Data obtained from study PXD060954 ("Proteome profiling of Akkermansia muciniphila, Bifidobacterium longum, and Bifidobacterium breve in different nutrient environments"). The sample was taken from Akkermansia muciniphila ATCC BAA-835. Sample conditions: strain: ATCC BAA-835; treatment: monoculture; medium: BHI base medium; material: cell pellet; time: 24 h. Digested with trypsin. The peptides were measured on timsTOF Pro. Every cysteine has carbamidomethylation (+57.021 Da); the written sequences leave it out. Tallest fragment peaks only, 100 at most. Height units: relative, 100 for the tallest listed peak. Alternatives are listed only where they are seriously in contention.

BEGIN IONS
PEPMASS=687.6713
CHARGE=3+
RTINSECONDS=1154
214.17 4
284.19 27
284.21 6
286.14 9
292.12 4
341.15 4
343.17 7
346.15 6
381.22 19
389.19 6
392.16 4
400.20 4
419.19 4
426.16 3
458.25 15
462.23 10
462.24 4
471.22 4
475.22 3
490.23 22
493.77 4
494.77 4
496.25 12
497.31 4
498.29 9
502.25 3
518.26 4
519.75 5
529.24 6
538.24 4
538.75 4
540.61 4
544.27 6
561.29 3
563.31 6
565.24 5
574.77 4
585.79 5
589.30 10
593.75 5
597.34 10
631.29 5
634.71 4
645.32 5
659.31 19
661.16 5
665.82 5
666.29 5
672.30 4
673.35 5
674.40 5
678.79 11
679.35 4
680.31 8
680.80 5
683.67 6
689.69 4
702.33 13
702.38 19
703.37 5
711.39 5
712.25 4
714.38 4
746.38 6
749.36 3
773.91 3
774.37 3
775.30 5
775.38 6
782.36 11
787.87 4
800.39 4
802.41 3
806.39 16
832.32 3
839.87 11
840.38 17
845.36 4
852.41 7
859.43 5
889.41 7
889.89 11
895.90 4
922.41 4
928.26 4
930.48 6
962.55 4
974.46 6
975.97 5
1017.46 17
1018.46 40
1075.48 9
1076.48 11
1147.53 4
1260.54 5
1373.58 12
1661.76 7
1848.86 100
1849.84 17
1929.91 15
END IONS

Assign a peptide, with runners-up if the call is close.
IVAVN[+0.9840]GFVNAGPDFYDHPK, 99%

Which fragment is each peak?
1848.86 [y17], 1018.46 [y8], 284.19 [b3], 659.31 [y5], 381.22 [y3], 702.38 [b7], 840.38 [y15(2+) 13C], 806.39 [y6], 1929.91 [y18-18], 496.25 [y4], 782.36 [y14(2+)], 1076.48 [y9 13C], 839.87 [y15(2+)], 1075.48 [y9], 498.29 [b5], 286.14 [internal AVN[+0.9840]], 680.31 [y12(2+)], 889.41 [y16(2+)], 974.46 [y18(2+)], 529.24 [y9-18(2+)], 1260.54 [y11], 775.30 [internal PDFYDH], 538.75 [y9(2+) 13C], 419.19 [internal VN[+0.9840]GF], 538.24 [y9(2+)]

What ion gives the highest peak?
Identity of m/z 1848.86: y17 - the last 17 residues (AVNGFVNAGPDFYDHPK), charge 1+.

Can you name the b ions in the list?
b3, b5 and b7.